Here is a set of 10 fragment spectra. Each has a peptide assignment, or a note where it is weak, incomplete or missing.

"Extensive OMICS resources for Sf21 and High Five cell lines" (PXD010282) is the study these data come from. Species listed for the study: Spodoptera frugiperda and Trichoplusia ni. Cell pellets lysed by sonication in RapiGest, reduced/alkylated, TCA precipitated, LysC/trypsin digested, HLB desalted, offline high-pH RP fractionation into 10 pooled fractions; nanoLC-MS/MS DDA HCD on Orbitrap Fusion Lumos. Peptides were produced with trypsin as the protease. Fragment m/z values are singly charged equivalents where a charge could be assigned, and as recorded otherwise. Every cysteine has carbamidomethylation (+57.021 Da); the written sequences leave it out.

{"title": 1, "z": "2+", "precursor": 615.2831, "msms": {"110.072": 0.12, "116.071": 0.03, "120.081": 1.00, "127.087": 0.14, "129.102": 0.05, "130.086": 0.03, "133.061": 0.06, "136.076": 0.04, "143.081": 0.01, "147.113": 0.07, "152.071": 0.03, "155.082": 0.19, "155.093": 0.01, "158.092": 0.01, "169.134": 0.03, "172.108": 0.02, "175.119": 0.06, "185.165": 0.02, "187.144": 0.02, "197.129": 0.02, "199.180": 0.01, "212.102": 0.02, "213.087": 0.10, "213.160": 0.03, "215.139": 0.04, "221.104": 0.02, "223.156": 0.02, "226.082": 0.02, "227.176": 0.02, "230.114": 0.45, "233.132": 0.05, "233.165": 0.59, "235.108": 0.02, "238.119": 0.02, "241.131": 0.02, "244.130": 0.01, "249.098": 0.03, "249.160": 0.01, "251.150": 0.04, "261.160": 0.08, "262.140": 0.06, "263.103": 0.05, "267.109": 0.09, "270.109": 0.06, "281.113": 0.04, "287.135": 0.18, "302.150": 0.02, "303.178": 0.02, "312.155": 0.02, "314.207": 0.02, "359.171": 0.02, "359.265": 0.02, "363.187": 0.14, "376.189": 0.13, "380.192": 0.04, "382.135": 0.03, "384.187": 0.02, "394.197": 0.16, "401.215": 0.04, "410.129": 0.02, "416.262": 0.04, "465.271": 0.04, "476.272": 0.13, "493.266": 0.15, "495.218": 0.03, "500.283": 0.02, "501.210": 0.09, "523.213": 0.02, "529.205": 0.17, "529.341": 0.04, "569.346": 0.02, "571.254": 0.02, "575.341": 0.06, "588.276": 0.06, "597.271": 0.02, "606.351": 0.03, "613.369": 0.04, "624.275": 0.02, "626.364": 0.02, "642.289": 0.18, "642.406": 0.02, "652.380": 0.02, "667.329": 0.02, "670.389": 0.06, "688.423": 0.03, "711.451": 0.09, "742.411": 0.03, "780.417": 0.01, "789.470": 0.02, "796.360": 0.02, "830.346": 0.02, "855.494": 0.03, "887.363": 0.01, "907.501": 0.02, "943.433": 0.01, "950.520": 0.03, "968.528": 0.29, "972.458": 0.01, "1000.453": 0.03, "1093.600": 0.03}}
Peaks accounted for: none made
Peptide matches: unknown

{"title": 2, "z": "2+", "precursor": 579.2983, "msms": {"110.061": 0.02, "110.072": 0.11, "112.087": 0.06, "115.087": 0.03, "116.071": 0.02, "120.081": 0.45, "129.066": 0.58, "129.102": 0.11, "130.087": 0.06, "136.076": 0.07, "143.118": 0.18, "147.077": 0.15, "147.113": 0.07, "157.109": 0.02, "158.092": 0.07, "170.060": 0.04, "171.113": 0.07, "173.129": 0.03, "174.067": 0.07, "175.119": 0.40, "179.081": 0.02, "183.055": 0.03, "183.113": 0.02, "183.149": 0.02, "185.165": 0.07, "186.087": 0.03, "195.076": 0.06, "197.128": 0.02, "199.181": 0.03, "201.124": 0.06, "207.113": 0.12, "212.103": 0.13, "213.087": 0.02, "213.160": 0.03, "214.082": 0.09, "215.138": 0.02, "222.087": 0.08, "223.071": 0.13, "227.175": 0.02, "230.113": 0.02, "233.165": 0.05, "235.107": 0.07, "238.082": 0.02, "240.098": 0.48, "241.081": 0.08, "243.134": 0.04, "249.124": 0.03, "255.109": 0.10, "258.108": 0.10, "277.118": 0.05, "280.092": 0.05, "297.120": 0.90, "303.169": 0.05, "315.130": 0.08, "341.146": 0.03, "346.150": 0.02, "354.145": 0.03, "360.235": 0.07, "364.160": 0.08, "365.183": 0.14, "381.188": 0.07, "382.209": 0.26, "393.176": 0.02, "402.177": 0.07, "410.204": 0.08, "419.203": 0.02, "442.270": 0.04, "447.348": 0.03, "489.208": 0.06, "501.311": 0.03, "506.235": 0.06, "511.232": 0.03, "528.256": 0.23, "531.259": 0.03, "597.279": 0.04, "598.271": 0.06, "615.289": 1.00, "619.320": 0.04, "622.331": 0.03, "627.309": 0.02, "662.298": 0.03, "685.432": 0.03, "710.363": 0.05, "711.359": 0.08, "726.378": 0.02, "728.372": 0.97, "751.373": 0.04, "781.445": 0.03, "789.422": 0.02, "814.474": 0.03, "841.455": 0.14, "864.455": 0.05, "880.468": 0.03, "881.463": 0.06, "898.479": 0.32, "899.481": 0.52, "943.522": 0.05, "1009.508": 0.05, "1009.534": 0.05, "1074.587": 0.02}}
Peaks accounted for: none made
Peptide matches: no peptide assigned

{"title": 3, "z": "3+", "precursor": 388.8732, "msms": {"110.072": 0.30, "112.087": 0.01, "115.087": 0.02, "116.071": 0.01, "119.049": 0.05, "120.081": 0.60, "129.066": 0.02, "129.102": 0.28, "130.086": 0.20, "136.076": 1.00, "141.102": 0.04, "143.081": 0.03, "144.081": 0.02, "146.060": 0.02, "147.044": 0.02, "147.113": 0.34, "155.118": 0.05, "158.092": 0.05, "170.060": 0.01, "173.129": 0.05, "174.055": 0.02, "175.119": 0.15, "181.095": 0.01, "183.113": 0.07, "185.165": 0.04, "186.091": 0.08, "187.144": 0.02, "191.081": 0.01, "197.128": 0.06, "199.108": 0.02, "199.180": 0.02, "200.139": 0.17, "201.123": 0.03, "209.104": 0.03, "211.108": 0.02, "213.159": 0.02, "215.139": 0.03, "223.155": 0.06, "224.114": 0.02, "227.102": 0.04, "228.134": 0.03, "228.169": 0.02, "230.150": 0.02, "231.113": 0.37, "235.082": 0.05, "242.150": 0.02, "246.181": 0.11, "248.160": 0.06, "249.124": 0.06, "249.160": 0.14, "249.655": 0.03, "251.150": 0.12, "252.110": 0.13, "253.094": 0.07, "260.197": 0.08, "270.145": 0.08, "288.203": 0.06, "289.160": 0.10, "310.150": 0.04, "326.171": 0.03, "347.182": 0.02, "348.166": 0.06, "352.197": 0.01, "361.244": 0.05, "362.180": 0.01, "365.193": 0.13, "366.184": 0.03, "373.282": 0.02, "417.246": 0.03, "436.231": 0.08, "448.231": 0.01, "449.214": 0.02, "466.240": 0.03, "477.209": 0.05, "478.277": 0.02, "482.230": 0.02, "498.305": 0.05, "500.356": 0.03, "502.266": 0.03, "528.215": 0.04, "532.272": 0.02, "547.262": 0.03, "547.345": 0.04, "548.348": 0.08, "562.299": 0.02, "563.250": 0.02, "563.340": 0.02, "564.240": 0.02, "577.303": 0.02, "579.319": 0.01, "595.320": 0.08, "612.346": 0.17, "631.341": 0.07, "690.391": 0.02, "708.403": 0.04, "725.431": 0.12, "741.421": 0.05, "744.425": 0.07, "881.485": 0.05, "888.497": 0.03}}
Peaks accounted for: 147.113 = y1 +K, 248.160 = y2 +T, 361.244 = y3 +L, 498.305 = y4 +H, 249.655 = y4^2, 612.346 = y5 +N, 725.431 = y6 +L, 888.497 = y7 +Y, 129.102 = y1-18, 130.086 = y1-17, 230.150 = y2-18, 116.071 = y2-17^2, 595.320 = y5-17, 708.403 = y6-17, 249.124 = a2, 187.144 = int(LT-28), 197.128 = int(LT-18), 200.139 = int(LN-28), 215.139 = int(LT), 223.155 = int(HL-28), 224.114 = int(NH-28), 228.134 = int(LN), 251.150 = int(HL), 252.110 = int(NH), 352.197 = int(HLT), 365.193 = int(LNH), 466.240 = int(NHLT), 478.277 = int(LNHL), 110.072 = imm H, 120.081 = imm F, 136.076 = imm Y
Peptide matches:
* EFYLNHLTK (prob. 99%)
Elemental formula: C55H81N13O15 | Mass error: +0.2 ppm | Bond coverage: 7 of 8 | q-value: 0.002 | Order not shown by the fragments: E1-F2

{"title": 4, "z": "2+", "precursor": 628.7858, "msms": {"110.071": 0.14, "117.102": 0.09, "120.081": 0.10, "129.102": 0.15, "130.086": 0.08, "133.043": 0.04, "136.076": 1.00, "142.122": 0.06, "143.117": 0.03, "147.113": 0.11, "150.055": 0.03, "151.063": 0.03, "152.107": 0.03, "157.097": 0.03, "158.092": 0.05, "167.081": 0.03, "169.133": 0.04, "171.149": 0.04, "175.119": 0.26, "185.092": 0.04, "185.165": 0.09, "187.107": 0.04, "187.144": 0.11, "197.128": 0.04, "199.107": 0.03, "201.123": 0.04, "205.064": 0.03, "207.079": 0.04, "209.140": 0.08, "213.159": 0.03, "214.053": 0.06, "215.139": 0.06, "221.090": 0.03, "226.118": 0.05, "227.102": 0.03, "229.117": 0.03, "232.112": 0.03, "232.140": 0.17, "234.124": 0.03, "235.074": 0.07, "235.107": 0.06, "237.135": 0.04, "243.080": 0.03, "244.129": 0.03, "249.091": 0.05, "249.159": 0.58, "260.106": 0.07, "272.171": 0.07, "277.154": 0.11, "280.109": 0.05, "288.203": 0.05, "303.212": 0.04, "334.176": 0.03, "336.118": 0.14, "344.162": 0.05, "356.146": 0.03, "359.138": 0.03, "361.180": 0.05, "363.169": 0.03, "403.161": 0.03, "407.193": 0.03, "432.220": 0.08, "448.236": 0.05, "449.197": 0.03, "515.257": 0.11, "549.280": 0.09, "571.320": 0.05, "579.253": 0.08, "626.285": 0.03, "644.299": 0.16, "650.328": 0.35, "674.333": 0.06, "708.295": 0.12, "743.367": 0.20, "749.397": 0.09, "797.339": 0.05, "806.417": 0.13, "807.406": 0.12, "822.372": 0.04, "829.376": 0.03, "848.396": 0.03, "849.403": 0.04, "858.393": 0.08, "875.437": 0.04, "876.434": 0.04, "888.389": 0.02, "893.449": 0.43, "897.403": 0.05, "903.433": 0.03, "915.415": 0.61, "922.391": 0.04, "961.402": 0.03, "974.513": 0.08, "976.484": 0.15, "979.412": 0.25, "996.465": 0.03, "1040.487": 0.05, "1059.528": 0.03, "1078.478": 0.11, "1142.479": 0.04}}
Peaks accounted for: none made
Peptide matches: not identified

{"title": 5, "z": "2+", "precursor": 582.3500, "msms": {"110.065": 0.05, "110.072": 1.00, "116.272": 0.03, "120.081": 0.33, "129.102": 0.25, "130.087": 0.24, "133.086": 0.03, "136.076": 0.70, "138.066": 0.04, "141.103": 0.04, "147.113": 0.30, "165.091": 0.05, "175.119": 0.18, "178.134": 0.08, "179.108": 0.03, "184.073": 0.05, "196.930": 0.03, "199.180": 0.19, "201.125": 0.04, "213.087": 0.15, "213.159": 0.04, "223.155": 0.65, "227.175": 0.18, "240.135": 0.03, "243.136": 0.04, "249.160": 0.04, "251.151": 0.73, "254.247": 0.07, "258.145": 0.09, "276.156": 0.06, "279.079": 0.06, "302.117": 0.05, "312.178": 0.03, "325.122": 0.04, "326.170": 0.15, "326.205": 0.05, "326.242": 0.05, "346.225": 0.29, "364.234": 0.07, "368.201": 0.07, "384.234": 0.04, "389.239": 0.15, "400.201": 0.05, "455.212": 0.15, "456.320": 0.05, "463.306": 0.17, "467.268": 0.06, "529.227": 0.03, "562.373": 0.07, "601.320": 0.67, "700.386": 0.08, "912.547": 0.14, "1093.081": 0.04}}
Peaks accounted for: none made
Peptide matches: unassigned

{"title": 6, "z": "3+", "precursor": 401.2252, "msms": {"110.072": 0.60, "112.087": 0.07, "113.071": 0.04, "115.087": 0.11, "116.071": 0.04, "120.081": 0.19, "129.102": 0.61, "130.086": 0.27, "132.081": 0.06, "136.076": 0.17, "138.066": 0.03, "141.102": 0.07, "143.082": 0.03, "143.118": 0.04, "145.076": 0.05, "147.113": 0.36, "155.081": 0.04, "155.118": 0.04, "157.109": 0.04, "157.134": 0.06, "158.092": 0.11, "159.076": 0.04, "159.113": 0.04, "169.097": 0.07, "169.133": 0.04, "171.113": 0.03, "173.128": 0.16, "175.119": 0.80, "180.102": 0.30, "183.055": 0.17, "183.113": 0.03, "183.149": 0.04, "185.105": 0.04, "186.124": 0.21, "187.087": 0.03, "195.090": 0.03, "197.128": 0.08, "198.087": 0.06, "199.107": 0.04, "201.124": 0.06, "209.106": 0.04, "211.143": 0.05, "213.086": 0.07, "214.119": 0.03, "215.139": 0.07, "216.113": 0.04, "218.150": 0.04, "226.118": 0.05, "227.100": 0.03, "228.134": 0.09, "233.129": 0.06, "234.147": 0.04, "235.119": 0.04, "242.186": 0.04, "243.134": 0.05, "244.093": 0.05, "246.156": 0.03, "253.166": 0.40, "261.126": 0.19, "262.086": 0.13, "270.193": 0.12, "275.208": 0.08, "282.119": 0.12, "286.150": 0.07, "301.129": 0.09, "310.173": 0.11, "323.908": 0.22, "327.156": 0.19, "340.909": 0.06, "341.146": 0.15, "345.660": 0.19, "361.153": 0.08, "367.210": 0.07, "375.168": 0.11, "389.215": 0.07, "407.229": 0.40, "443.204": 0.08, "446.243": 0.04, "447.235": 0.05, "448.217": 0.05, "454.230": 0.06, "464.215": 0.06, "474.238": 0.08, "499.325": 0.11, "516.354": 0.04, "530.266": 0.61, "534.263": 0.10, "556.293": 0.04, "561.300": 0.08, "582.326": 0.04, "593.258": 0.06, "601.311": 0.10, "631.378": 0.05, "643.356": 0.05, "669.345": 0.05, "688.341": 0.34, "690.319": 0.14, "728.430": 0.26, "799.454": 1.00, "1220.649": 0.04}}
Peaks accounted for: 147.113 = y1 +K, 275.208 = y2 +K, 516.354 = y4 +QL, 631.378 = y5 +D, 728.430 = y6 +P, 261.126 = b2 +IM(+15.99), 375.168 = b3 +N, 474.238 = b4 +V, 129.102 = y1-18, 130.086 = y1-17, 499.325 = y4-17, 197.128 = b2-64, 233.129 = a2, 446.243 = a4
Peptide matches:
* IM(+15.99)NVPDQLKK (prob. 90%)
Elemental formula: C52H92N14O16S | Mass error: +0.1 ppm | Bond coverage: 7 of 9 | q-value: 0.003 | Order not shown by the fragments: I1-M2, Q7-L8

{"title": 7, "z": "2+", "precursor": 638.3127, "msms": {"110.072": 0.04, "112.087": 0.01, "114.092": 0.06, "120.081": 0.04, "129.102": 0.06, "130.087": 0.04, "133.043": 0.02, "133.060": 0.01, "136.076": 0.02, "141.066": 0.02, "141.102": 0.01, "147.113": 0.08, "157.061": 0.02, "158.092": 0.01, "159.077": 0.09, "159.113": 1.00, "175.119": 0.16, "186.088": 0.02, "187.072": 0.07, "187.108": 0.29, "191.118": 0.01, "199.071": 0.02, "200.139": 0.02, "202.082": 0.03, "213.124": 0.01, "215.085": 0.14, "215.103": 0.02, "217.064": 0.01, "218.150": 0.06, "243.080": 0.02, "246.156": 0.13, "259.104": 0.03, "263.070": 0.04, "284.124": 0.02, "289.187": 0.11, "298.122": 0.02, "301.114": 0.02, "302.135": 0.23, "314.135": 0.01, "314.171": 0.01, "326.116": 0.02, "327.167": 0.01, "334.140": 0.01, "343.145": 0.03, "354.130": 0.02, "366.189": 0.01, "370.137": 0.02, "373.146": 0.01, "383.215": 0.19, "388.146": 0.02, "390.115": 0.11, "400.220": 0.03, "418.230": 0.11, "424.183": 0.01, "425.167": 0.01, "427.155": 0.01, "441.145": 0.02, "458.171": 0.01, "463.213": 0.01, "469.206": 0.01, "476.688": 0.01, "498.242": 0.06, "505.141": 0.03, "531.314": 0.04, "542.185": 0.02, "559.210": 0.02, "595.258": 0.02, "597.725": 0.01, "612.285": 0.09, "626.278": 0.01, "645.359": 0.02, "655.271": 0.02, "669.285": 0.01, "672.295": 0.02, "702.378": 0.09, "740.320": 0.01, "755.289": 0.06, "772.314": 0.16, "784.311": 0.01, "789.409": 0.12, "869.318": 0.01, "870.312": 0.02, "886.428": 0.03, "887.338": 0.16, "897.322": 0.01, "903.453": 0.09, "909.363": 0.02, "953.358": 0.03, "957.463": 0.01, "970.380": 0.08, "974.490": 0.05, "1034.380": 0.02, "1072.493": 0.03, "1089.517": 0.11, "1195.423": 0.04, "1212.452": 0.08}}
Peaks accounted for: none made
Peptide matches: not identified

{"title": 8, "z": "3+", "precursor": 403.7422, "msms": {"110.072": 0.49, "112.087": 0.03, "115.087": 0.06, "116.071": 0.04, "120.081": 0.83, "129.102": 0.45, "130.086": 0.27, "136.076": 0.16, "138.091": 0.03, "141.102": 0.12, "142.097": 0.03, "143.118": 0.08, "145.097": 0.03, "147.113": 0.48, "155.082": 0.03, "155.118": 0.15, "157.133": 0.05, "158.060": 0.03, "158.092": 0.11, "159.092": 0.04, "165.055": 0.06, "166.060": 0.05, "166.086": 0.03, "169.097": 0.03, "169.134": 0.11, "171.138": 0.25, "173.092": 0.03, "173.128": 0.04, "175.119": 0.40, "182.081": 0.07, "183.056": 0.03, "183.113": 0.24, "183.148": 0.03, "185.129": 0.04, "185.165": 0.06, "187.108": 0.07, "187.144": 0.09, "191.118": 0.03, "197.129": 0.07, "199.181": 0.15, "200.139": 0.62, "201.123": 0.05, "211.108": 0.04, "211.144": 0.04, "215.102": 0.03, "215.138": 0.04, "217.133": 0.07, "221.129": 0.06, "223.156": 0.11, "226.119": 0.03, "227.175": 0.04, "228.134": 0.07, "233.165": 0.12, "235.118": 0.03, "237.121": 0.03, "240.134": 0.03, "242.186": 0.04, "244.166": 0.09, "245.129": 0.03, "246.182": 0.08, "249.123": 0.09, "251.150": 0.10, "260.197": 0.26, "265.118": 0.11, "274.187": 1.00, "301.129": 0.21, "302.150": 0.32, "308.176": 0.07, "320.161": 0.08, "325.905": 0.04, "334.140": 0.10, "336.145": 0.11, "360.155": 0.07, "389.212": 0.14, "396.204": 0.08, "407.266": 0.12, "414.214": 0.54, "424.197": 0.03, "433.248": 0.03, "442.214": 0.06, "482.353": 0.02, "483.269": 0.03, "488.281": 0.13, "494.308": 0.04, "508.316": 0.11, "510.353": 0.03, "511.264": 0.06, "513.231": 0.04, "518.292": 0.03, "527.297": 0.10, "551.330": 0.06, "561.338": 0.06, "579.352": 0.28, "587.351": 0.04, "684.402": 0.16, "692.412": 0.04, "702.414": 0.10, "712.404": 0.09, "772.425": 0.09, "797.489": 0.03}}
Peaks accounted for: none made
Peptide matches: no reliable match

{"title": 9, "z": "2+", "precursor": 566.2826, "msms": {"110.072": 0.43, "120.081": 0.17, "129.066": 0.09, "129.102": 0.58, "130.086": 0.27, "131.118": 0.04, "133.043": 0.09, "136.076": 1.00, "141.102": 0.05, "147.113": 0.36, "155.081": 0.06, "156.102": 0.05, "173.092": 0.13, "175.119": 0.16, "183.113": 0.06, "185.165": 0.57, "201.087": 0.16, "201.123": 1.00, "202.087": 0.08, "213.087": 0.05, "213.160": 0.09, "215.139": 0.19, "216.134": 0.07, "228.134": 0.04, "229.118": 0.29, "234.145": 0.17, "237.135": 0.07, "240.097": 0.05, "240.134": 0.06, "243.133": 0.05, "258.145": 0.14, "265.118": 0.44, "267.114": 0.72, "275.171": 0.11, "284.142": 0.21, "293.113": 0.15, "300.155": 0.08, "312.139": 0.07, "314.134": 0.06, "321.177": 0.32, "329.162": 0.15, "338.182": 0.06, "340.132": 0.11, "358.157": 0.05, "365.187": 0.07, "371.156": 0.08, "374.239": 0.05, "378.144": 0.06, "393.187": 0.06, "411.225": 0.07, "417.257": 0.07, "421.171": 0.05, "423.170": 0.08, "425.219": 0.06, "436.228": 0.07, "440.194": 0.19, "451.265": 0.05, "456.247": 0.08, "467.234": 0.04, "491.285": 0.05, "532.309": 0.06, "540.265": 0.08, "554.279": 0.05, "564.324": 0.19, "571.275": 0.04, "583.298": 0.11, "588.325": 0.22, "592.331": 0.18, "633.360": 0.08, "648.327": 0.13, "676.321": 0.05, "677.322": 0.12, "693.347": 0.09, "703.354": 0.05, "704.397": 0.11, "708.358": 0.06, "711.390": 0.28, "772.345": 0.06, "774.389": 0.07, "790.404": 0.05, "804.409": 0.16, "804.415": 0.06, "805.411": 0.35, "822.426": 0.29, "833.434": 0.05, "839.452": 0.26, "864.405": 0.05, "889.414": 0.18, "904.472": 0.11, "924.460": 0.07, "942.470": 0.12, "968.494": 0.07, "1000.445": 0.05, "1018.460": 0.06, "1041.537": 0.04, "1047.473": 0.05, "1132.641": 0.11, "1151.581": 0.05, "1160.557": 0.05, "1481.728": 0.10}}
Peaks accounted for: 147.113 = y1 +K, 417.257 = y3 +NR, 564.324 = y4 +F, 711.390 = y5 +F, 839.452 = y6 +Q, 968.494 = y7 +E, 293.113 = b2 +YE, 421.171 = b3 +Q, 129.102 = y1-18, 130.086 = y1-17, 822.426 = y6-17, 265.118 = a2, 120.081 = imm F, 136.076 = imm Y
Peptide matches:
* YEQFFNRK (prob. 95%)
Elemental formula: C53H74N14O14 | Mass error: -0.2 ppm | Bond coverage: 6 of 7 | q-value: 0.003 | Protein: Cytochrome c oxidase subunit 5A, mitochondrial (LOC118277736, A0A2H1VMS2) | Residues: 46-53 | Taxon: Spodoptera frugiperda | Order not shown by the fragments: N6-R7

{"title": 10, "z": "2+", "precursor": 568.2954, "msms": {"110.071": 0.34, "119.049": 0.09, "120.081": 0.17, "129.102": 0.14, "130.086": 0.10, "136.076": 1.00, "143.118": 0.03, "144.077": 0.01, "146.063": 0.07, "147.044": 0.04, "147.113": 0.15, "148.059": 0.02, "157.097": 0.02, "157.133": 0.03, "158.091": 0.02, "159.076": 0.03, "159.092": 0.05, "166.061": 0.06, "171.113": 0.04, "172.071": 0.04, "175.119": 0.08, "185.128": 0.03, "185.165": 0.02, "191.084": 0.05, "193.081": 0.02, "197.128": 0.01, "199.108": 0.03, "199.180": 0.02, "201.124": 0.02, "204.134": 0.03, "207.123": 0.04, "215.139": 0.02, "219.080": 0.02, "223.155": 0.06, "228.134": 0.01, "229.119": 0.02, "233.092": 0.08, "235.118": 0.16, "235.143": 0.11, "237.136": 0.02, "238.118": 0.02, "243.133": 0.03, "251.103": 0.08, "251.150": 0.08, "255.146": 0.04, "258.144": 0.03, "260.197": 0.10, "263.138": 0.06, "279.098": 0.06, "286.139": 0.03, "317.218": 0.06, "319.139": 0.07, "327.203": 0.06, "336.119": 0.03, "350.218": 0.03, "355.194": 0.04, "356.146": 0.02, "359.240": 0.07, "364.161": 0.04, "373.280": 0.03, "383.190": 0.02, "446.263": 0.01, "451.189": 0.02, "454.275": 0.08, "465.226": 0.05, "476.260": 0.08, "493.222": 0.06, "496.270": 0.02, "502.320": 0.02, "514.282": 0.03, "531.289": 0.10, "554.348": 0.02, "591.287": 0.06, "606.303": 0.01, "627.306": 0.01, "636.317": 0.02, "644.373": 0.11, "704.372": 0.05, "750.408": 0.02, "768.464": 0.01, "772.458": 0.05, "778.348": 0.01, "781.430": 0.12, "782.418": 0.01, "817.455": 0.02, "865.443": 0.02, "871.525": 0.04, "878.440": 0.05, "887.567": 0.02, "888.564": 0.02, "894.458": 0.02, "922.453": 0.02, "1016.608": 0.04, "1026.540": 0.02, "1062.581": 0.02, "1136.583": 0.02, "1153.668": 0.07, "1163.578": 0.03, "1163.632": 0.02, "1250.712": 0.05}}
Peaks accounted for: none made
Peptide matches: none found